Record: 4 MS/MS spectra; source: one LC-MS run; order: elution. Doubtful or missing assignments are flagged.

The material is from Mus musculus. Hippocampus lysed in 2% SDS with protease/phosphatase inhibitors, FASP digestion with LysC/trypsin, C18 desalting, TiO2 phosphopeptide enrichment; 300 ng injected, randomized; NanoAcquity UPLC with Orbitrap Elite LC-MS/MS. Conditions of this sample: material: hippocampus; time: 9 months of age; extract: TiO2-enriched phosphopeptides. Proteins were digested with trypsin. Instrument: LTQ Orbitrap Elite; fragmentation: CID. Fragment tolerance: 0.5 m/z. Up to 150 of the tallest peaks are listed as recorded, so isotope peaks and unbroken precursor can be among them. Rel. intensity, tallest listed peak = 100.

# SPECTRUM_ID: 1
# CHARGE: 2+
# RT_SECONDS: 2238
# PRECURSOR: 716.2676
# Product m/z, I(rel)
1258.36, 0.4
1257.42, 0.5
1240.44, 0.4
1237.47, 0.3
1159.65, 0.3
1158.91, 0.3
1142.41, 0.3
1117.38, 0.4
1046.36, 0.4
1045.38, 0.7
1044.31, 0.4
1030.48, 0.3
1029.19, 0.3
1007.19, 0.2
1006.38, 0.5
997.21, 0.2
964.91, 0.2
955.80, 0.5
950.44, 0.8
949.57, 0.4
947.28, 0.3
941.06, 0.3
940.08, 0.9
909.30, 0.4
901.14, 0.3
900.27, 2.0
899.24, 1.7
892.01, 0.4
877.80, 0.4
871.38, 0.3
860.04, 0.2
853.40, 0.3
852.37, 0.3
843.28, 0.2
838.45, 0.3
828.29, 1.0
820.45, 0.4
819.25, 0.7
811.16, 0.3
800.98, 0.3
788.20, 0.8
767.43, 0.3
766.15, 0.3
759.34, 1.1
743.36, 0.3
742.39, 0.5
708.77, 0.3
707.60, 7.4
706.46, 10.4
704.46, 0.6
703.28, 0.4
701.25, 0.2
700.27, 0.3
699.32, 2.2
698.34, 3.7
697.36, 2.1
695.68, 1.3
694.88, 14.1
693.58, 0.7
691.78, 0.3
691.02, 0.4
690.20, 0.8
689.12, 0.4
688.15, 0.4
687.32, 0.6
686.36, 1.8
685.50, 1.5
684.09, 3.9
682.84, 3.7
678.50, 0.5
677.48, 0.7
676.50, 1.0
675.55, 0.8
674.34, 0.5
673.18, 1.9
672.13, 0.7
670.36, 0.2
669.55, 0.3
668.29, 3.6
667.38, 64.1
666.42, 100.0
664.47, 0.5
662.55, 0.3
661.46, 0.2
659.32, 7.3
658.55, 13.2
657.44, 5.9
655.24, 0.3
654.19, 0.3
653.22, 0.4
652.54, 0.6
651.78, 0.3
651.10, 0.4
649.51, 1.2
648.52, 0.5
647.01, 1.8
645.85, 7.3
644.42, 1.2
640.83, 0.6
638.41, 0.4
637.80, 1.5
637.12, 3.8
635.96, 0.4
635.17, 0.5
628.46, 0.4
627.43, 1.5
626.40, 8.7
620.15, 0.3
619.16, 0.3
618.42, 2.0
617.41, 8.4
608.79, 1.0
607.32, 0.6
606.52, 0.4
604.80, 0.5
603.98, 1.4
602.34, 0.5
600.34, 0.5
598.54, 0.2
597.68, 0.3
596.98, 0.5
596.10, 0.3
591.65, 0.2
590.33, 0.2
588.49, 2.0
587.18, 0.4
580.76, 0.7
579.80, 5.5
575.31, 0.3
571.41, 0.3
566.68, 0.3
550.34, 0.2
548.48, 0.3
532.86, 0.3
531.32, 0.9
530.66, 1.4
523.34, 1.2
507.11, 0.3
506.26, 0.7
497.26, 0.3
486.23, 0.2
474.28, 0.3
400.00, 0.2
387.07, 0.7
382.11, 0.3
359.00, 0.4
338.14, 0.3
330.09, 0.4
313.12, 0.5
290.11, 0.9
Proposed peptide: not identified
Measured neutral mass: 1430.521 Da

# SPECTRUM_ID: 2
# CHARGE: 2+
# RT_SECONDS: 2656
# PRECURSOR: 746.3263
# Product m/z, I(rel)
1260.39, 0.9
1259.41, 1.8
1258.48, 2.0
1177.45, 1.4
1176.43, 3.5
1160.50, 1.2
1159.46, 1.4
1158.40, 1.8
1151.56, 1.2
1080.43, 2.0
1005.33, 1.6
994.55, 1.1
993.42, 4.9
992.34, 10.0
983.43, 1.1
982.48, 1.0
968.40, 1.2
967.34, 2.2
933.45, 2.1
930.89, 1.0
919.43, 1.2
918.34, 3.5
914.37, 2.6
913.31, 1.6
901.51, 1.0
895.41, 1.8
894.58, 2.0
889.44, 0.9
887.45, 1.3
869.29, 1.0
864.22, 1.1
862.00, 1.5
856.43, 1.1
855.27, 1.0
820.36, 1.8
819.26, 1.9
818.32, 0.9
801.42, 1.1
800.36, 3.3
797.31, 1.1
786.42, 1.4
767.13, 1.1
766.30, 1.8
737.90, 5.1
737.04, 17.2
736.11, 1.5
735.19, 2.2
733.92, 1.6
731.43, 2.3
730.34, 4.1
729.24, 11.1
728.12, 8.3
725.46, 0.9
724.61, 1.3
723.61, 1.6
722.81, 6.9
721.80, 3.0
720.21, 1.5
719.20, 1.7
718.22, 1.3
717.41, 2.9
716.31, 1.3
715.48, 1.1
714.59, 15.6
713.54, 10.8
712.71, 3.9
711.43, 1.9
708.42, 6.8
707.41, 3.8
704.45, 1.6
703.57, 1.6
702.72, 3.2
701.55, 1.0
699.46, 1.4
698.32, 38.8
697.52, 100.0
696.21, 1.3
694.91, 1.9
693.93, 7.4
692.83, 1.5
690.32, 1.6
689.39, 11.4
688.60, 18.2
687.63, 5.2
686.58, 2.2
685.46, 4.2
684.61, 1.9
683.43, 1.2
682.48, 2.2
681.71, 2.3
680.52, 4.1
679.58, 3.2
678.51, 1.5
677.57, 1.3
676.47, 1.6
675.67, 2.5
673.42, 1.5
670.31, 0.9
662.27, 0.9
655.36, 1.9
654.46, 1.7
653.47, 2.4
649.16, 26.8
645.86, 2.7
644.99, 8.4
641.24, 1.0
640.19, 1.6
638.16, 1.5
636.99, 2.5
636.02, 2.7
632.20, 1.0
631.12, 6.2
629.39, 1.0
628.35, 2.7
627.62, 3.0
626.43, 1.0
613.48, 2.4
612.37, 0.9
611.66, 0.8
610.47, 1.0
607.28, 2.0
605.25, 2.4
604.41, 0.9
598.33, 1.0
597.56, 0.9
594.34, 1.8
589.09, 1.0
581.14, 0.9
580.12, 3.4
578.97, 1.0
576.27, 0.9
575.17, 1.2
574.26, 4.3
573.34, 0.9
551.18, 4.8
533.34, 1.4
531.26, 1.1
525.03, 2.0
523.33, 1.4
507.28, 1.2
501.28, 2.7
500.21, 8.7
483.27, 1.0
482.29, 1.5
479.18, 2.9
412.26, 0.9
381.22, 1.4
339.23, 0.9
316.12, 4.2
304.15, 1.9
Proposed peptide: DQPALDGS[Phospho]EPQVR
Certainty: 35%
Competing matches: something unlisted - 65%
Measured neutral mass: 1490.638 Da
Peaks accounted for: 697.52 prec-H3PO4++, 688.60 y12++, 737.04 prec-H2O++, 992.34 b10-H3PO4, 628.35 y5, 967.34 y8, 1080.43 y9, 968.40 y8 M+1, 629.39 y5 M+1

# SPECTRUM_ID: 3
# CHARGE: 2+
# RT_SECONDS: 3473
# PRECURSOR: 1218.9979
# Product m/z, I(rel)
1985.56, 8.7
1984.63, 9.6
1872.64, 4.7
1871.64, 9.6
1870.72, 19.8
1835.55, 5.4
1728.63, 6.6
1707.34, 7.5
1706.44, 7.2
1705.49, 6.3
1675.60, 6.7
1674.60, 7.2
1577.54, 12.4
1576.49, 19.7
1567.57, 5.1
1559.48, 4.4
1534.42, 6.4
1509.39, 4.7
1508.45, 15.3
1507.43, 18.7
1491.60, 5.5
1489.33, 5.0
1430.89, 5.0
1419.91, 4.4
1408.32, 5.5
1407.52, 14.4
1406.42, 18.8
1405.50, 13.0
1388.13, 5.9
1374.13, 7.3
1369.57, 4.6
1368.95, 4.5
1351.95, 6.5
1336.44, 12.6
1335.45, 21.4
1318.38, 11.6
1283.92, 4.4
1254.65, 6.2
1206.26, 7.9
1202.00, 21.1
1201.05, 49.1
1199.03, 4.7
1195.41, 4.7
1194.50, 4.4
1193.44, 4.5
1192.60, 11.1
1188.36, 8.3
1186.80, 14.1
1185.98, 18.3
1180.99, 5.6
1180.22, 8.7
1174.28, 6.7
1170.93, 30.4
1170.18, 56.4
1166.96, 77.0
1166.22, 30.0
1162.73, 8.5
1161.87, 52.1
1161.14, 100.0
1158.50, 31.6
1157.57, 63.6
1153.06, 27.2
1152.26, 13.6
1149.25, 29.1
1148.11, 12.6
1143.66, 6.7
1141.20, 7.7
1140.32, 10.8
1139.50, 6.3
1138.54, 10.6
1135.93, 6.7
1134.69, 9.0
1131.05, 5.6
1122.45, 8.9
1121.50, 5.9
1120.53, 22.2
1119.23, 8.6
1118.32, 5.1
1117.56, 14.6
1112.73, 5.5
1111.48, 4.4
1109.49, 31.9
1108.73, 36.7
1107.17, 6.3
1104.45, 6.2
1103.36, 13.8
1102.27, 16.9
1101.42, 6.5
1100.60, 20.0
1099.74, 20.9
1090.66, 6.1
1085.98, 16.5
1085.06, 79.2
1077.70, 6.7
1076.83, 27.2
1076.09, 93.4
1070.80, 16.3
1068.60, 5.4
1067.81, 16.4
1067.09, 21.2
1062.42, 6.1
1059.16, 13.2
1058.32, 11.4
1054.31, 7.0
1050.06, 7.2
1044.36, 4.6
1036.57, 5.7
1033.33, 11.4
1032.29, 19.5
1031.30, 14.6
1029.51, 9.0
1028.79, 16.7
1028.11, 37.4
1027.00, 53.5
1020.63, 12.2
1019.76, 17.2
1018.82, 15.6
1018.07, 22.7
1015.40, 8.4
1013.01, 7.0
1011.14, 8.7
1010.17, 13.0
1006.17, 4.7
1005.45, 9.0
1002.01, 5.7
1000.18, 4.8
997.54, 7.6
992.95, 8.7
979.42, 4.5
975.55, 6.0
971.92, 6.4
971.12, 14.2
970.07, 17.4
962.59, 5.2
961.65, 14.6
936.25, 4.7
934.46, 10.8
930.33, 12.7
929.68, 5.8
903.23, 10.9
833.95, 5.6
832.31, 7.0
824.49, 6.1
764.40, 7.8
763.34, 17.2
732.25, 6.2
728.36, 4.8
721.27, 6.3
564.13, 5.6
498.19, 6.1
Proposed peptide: not identified
Measured neutral mass: 2435.981 Da

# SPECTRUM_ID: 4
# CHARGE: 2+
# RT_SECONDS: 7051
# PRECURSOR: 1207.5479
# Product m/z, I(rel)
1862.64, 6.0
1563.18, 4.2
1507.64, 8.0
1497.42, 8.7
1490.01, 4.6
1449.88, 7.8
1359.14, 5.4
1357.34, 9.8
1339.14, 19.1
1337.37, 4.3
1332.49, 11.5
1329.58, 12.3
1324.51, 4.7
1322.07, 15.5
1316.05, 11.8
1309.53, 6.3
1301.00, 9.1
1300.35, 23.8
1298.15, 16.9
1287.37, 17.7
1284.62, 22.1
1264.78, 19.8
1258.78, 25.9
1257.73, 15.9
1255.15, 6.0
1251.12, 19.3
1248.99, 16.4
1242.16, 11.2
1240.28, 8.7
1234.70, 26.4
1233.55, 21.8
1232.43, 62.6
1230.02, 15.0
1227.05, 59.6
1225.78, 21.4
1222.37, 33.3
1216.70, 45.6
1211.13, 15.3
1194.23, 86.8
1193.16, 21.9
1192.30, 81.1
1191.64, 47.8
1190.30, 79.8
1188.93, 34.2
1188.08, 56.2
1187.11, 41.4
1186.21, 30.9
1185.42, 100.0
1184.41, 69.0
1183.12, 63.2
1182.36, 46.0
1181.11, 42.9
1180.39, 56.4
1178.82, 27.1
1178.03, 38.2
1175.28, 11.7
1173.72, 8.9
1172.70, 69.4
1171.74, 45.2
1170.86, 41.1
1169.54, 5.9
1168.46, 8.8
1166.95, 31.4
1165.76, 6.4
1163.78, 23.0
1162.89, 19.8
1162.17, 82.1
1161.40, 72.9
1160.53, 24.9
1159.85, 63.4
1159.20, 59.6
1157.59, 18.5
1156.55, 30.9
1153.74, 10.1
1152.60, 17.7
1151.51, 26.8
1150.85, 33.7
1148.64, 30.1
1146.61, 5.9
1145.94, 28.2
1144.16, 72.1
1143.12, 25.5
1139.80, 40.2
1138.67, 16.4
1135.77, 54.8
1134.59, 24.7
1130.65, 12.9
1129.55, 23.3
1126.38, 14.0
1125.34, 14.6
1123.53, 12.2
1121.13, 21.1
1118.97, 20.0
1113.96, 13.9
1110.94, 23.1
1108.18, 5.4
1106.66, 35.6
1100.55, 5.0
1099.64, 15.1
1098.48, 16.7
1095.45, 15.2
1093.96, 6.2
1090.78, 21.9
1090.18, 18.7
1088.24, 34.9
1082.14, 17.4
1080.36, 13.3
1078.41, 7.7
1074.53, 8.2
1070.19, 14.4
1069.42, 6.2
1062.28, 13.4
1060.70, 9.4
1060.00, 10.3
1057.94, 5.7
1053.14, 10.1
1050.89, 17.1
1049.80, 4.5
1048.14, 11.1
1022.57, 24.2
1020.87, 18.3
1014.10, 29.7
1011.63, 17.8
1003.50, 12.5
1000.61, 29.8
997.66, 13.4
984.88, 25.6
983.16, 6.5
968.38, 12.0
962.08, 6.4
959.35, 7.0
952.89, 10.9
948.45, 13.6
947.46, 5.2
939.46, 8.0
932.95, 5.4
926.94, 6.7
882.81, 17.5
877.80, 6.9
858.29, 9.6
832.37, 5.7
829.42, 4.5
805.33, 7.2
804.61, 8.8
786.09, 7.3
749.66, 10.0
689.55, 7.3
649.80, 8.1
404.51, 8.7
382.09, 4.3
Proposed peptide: unassigned
Measured neutral mass: 2413.081 Da